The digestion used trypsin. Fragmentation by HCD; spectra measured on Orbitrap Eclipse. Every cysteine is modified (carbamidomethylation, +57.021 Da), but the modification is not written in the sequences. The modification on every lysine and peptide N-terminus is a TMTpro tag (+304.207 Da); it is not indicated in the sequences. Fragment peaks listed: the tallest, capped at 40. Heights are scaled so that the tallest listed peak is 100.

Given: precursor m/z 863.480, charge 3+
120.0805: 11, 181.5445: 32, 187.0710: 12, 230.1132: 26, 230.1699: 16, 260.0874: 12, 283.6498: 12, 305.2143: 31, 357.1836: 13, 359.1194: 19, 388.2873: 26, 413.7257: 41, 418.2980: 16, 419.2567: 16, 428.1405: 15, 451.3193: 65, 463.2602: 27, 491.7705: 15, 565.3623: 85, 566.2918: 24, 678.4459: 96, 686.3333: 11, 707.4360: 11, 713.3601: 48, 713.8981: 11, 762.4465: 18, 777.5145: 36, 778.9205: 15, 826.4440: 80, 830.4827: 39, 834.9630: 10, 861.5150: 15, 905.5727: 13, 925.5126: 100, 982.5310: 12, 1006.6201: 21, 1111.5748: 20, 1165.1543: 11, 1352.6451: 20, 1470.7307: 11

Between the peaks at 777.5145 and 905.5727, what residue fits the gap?
Gap 128.0582: glutamine (Q), residue mass 128.0586.

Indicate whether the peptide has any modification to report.
Yes. Modification list: oxidation on M2.

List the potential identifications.
NM(+15.99)FLVGEGDSVITQVLNK
Match probability: 99%
Other contenders: -

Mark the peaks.
451.3193 y1
565.3623 y2
678.4459 y3
777.5145 y4
905.5727 y5
1006.6201 y6
419.2567 b1
566.2918 b2
713.3601 b3
826.4440 b4
925.5126 b5
982.5310 b6
1111.5748 b7
762.4465 b4-CH4SO
861.5150 b5-CH4SO
1352.6451 b10-H2O
187.0710 int(GE)
230.1132 int(TQ)
260.0874 int(GDS)
359.1194 int(GEGD)
120.0805 F immonium
305.2143 intact tag

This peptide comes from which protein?
PC4 and SFRS1-interacting protein (Psip1, Q99JF8), residues 423 to 440.